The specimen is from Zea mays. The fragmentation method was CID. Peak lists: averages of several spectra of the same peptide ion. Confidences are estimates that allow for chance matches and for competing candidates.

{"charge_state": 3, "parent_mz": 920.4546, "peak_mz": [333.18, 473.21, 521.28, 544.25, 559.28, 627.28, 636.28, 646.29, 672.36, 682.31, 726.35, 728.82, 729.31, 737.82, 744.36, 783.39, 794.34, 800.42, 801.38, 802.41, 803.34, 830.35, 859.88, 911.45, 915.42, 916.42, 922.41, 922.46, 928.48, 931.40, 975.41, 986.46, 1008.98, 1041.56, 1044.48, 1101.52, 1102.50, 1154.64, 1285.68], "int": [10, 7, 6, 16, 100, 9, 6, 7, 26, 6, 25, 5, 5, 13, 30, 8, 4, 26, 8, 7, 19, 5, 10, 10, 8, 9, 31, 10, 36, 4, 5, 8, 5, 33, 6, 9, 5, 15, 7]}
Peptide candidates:
- LAC[Carbamidomethyl]QATVGNADSTGQMIIQQLPEWK (firm, 99%)
Bond coverage: 14 of 24
Order taken from the database: L1-Q4, T6-V7, D11-Q15, P22-E23, W24-K25
Matched peaks: 559.28: y4 | 928.48: y7 | 1041.56: y8 | 744.36: b7 | 800.42: y6 | 672.36: y5 | 726.35: b7-H2O | 544.25: b5 | 1154.64: y9 | 911.45: y7-NH3 | 333.18: y2 | 916.42: b9 13C | 627.28: b6-H2O | 986.46: b10 | 915.42: b9 | 801.38: b8 | 473.21: b4 | 1285.68: y10 | 521.28: y8++